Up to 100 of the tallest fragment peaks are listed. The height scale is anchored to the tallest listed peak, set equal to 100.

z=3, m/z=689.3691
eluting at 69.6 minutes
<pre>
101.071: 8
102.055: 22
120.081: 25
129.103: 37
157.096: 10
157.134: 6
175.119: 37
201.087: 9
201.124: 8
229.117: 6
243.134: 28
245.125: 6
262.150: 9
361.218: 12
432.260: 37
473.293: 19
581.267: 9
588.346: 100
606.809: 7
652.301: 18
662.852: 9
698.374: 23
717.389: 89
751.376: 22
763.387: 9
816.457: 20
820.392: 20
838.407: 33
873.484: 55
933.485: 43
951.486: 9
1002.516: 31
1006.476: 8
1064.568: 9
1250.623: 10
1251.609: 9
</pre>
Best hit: DSGLAHAVSILEGVEGVAVSR
ID confidence: 0.99
Elemental formula: C88H148N26O31
Calculated monoisotopic mass: 2065.0804 Da
Share of listed intensity explained: 84%
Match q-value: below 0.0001
Protein's organism: Caulobacter vibrioides
Neutral mass: 2065.085 Da
Order not shown by the fragments: D1-H6, G16-V17
Fragment matches: y1 at 175.119, y2 at 262.150, y3 at 361.218, y4 at 432.260, y6 at 588.346, y7 at 717.389, y8 at 816.457, y9 at 873.484, y10 at 1002.516, b6 at 581.267, b7 at 652.301, b8 at 751.376, b9 at 838.407, b10 at 951.486, b11 at 1064.568, b13 at 1250.623, y2-NH3 at 245.125, b9-H2O at 820.392, b10-H2O at 933.485, int GV-CO at 129.103, int GV at 157.096, int SI at 201.124, int VE at 229.117, int LE at 243.134, E immonium at 102.055

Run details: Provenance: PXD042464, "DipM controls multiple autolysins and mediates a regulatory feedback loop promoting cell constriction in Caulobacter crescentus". organism=Caulobacter vibrioides. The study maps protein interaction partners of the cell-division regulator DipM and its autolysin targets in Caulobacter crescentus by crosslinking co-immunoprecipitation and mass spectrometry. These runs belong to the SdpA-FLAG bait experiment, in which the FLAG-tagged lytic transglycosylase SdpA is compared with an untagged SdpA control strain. Sample details: strain: NA1000 derivative; material: cells; extract: anti-FLAG co-immunoprecipitation after formaldehyde crosslinking. For digestion, trypsin was used. Spectra from Q Exactive Plus, fragmentation method HCD.